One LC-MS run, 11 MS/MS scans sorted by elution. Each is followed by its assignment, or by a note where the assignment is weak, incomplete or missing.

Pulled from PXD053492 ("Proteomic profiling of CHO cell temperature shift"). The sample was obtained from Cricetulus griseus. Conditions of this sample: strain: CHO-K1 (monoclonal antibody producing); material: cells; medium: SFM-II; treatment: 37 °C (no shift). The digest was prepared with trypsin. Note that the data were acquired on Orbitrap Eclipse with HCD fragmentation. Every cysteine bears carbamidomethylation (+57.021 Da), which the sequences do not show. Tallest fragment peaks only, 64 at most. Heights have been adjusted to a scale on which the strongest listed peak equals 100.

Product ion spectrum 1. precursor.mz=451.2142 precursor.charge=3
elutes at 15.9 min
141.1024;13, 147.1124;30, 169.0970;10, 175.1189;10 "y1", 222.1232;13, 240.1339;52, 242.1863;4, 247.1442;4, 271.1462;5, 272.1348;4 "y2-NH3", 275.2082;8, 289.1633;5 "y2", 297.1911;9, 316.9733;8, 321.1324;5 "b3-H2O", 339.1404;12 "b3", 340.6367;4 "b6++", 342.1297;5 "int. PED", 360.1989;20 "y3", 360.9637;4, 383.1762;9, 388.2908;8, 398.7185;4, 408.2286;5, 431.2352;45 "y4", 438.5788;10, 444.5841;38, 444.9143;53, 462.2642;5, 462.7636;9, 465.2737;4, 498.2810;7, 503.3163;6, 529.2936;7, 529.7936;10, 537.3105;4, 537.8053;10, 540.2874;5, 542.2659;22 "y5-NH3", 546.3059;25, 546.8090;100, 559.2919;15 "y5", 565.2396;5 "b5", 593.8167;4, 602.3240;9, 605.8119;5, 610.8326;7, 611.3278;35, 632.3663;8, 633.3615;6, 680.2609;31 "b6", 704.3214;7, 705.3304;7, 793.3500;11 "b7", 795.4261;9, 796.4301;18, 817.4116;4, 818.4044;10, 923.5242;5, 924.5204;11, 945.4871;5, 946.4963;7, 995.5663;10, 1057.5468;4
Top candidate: SNHPEDLQAANR
Certainty: high
Competing matches: none in contention

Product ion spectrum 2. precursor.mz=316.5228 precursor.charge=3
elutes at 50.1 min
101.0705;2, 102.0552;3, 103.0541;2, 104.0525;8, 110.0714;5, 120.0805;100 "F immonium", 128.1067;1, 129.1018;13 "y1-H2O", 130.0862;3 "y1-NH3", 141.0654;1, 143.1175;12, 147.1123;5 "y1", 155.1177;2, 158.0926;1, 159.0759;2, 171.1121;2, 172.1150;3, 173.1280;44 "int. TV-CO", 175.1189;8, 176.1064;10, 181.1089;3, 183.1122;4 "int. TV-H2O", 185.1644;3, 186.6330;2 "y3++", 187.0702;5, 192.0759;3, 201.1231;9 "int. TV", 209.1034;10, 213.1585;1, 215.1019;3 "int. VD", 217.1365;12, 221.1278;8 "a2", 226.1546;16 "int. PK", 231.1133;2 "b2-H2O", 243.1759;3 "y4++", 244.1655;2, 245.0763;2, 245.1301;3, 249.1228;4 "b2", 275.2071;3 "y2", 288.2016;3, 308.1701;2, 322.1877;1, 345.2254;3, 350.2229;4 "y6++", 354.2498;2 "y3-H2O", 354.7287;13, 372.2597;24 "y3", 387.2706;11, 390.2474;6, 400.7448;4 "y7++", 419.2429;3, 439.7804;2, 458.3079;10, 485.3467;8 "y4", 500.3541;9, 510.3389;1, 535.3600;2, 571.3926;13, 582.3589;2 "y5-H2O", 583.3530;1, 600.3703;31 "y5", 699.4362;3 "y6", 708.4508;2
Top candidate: FTVDLPKK
Certainty: high
Competing matches: none in contention
Another precursor seems to contribute: AVAHILGIR/3 at m/z 317.20, with b2 171.1121, y1 175.1189, y2 288.2016, y3 345.2254, y4 458.3079, y5 571.3926, y6 708.4508

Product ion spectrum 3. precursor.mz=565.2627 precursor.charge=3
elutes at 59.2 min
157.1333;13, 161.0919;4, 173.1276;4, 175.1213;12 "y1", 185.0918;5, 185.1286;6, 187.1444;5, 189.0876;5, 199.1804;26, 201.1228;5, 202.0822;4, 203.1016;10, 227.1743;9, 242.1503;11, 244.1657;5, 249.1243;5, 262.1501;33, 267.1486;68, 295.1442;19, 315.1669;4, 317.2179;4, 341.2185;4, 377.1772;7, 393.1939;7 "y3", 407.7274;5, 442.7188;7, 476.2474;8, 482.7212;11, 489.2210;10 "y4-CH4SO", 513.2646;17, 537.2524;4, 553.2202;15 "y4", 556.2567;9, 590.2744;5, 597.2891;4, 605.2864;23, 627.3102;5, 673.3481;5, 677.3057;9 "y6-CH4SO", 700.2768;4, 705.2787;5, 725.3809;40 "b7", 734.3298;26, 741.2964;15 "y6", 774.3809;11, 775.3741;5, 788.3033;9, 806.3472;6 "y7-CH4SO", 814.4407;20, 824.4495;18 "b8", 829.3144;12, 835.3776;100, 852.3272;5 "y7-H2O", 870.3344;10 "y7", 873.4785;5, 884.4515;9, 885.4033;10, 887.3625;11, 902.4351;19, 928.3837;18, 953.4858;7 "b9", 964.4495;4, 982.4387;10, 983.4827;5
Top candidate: KPGLEEAVESTCAM(ox)R
Certainty: fairly high
Competing matches: none in contention
Another precursor seems to contribute: FFTEEVDSR/2 at m/z 565.26, with y2 262.1501, b2 295.1442, y3 377.1772, y4 476.2474, y5 605.2864, y6 734.3298, y7 835.3776, y8 982.4387

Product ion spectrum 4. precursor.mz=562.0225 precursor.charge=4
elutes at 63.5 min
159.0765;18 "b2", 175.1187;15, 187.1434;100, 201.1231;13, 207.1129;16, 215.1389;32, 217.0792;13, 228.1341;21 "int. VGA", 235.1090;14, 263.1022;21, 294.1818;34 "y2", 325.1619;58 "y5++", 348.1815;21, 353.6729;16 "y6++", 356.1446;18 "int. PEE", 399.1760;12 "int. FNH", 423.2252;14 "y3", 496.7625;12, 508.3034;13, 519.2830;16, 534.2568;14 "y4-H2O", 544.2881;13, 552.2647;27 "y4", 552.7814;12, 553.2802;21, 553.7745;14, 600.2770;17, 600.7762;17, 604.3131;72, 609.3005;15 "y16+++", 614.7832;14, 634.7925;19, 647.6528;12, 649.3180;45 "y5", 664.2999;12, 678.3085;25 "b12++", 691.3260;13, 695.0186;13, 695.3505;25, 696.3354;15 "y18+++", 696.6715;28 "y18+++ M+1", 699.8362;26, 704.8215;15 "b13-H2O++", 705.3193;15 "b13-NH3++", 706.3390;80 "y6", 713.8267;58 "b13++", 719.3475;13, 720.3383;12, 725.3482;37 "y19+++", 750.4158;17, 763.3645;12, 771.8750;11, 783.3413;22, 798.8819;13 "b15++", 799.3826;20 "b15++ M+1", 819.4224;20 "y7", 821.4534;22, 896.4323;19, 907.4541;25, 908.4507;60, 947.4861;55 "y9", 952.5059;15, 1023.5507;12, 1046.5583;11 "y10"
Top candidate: ASFNHFDKDHVGALGPEEFK
Certainty: high
Competing matches: none in contention

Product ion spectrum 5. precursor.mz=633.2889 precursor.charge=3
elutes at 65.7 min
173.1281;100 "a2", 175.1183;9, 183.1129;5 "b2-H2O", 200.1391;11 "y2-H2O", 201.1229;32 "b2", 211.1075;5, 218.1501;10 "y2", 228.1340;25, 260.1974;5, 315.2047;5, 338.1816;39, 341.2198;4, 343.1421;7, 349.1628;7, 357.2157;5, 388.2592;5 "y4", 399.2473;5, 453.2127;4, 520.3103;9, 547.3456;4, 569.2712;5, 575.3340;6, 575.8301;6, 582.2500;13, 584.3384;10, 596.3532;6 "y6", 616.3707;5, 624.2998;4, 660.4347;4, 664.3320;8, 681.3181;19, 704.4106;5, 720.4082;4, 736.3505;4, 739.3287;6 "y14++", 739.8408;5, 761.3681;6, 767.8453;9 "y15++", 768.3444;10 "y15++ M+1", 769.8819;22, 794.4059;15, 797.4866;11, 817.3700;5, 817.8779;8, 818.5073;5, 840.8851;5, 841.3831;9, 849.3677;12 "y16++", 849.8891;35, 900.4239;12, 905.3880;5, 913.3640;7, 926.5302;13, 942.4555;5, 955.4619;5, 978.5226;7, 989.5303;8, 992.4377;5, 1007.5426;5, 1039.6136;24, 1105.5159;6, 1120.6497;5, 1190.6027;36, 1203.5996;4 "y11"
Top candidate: TVYGGGCSEMLM(ox)AHAVAK
Certainty: low
Competing matches: TVYGGGCSEM(ox)LMAHAVAK (low)
The peaks do not settle the modification site.
Another precursor seems to contribute: VTCPNHPDAILVEDYR/3 at m/z 633.64, with y1 175.1183, y2 338.1816, y3 453.2127, y4 582.2500, y5 681.3181, y6 794.4059, y8 978.5226, b10 1105.5159, y10 1190.6027

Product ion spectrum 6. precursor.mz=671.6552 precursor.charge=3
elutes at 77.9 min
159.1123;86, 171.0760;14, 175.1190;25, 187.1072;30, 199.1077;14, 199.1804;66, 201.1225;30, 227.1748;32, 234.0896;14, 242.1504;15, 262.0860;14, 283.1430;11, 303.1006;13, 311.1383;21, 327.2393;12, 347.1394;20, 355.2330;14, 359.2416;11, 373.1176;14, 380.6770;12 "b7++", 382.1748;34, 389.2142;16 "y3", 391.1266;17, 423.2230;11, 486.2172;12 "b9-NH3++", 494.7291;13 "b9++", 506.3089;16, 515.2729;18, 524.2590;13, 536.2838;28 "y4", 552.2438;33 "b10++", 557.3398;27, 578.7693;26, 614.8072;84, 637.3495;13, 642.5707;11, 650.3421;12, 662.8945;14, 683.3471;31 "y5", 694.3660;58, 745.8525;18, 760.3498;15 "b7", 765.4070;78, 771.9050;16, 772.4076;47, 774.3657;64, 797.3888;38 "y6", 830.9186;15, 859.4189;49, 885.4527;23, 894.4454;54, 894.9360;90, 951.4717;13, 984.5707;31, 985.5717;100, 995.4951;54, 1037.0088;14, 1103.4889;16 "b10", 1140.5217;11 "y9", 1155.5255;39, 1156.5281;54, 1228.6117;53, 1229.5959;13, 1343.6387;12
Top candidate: KKDASDDLDDLNFFNQK
Certainty: fairly high
Competing matches: none in contention

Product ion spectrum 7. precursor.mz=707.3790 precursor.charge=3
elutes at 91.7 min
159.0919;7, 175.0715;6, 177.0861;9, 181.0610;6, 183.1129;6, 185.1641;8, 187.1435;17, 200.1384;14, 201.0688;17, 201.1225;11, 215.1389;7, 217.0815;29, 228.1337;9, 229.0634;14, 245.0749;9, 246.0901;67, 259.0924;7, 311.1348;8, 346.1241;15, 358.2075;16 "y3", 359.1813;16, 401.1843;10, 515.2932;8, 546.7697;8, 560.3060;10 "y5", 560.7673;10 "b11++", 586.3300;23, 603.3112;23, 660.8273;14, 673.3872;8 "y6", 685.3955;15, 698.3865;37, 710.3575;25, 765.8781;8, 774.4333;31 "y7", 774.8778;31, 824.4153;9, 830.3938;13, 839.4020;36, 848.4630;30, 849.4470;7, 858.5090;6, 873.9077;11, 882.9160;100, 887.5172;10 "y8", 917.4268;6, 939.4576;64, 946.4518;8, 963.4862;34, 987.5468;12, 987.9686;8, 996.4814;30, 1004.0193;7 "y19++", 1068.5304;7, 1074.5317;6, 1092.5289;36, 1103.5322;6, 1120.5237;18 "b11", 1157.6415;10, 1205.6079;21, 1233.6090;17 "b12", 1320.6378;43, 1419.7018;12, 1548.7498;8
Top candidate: IPEGIHVDSDGLITITTPNK
Certainty: fairly high
Competing matches: none in contention
Another precursor seems to contribute: MNLSEEVDLEDYVARPDK/3 at m/z 708.33, with b2 246.0901, y4 515.2932, y5 586.3300, y6 685.3955, y7 848.4630, y8 963.4862, y9 1092.5289, y10 1205.6079, y11 1320.6378, y12 1419.7018, y13 1548.7498

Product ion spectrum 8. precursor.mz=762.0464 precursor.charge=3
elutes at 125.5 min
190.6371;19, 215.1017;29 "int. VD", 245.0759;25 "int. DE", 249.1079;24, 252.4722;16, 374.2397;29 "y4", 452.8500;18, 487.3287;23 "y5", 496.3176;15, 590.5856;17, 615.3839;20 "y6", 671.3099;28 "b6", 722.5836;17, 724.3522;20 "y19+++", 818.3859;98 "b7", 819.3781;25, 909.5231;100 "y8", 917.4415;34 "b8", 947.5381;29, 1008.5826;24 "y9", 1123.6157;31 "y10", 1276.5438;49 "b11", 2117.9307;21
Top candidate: LHDTFGFVDEDVFFQLGAVK
Certainty: fairly high
Competing matches: none in contention

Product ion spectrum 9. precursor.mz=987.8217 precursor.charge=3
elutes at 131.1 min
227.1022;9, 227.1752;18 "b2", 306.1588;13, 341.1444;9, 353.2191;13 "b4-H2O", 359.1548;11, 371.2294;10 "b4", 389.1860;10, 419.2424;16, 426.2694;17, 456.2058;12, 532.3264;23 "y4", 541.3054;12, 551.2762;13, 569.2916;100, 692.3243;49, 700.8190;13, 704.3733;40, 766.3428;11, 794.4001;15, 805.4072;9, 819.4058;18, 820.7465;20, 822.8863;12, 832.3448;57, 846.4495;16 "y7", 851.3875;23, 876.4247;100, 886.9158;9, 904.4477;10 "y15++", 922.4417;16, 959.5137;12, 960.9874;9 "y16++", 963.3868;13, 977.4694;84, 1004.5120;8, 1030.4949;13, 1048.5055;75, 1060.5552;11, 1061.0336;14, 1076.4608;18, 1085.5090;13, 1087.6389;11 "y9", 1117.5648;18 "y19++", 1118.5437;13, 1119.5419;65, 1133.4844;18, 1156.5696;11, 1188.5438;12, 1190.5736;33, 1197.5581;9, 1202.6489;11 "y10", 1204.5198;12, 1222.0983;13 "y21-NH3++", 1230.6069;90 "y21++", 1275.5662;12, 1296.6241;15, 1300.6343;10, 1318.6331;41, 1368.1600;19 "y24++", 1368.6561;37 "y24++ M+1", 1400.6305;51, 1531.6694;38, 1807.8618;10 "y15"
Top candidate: LLGSMPENAQIDDDLFDKINEAMLIR
Certainty: fairly high
Competing matches: none in contention

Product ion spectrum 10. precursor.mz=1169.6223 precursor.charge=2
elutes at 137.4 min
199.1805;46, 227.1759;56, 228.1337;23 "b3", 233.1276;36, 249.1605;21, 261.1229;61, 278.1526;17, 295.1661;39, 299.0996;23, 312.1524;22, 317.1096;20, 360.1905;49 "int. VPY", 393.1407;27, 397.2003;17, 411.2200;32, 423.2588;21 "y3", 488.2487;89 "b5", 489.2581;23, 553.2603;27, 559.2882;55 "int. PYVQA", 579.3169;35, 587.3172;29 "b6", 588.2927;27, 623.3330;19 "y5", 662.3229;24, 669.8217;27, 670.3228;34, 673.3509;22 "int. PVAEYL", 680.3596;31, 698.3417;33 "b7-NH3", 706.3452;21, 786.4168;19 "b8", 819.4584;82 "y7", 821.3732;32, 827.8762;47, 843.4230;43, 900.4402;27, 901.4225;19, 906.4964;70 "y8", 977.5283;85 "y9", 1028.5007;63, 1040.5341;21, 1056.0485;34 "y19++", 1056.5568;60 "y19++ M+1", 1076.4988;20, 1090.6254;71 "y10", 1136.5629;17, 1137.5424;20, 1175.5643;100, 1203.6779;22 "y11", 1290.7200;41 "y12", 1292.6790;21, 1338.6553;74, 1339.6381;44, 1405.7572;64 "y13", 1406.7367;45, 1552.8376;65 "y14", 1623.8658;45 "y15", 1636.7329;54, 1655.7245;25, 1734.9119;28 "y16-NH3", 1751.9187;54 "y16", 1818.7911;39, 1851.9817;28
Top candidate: GAVPYVQAFDSLLASPVAEYLK
Certainty: high
Competing matches: none in contention

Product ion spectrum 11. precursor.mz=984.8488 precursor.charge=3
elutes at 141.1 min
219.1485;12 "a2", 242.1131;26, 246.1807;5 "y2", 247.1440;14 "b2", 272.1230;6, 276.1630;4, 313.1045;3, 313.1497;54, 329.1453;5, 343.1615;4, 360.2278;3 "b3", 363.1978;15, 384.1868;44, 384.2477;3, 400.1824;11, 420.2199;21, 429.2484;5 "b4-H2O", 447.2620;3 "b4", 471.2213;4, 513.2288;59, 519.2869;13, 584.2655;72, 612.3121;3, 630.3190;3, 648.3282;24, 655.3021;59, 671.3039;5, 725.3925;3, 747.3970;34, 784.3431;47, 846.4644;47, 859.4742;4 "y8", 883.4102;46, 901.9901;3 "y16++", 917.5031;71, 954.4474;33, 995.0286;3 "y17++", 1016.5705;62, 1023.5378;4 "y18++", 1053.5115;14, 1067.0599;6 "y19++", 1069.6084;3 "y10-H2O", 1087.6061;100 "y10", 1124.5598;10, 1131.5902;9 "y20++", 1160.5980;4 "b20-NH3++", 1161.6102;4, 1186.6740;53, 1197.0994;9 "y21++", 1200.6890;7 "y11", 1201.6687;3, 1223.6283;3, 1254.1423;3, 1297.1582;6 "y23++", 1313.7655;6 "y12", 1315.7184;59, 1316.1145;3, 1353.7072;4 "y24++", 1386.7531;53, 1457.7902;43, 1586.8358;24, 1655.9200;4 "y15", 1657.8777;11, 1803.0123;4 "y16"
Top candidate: VFLSLMESGWFDNLLLDIDKADAIVK
Certainty: high
Competing matches: none in contention